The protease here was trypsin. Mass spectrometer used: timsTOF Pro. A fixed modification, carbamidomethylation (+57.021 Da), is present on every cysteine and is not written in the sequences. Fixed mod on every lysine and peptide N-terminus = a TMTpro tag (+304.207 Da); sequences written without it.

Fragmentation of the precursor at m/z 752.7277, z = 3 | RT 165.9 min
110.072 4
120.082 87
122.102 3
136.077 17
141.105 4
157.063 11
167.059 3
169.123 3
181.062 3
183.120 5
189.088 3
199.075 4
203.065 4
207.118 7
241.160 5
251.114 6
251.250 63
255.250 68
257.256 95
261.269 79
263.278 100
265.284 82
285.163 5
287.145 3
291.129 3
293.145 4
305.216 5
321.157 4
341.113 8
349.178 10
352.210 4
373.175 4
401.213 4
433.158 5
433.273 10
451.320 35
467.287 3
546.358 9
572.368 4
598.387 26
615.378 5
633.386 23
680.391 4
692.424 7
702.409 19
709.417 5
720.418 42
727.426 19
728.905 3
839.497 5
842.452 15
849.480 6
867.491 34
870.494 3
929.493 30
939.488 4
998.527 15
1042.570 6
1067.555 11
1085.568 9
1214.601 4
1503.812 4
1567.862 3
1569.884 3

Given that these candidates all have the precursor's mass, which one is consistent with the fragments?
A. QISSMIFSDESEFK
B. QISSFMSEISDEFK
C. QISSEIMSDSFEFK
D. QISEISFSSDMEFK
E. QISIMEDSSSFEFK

B (QISSFMSEISDEFK).

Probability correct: 99%
Peak annotations:
- 120.08: immonium F
- 305.22: whole tag
- 433.27: b(1)
- 451.32: y(1)
- 546.36: b(2)
- 598.39: y(2)
- 615.38: b(3)-H2O
- 633.39: b(3)
- 692.42: a(4)
- 702.41: b(4)-H2O
- 709.42: y(3)-H2O
- 720.42: b(4)
- 727.43: y(3)
- 839.50: a(5)
- 842.45: y(4)
- 849.48: b(5)-H2O
- 867.49: b(5)
- 929.49: y(5)
- 998.53: b(6)
- 1042.57: y(6)
- 1067.56: b(7)-H2O
- 1085.57: b(7)
- 1214.60: b(8)